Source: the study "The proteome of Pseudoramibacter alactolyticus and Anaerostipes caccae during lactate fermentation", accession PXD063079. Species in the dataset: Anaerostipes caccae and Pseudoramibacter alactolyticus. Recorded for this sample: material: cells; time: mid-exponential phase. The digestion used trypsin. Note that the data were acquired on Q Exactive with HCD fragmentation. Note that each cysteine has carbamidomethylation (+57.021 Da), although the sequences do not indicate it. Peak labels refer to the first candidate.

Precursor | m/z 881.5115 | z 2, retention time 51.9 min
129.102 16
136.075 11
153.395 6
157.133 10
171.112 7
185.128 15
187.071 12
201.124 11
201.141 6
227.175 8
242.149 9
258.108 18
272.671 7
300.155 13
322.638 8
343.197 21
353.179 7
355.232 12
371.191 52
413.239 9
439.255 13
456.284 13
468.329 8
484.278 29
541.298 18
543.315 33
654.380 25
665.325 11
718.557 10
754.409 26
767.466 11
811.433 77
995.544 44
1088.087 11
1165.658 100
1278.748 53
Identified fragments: y5 543.32, y7 754.41, y8 811.43, y10 995.54, y12 1165.66, y13 1278.75, b2 185.13, b3 242.15, b4 371.19, b5 484.28, b7 654.38, b8 767.47, y1-H2O 129.10, b4-H2O 353.18, a2 157.13, a4 343.20, a5 456.28, IG internal 171.11, GE internal 187.07, II internal 227.18, AGE internal 258.11, GEI internal 300.16, GILA internal 355.23, GEII internal 413.24
Suggested sequence: LAGEIIGILAGPNPAEVK
Match probability: 99%
Theoretical neutral mass: 1761.0036 Da
Cleavages seen: 10 of 17
Taxon: Pseudoramibacter alactolyticus
Measured neutral mass: 1761.008 Da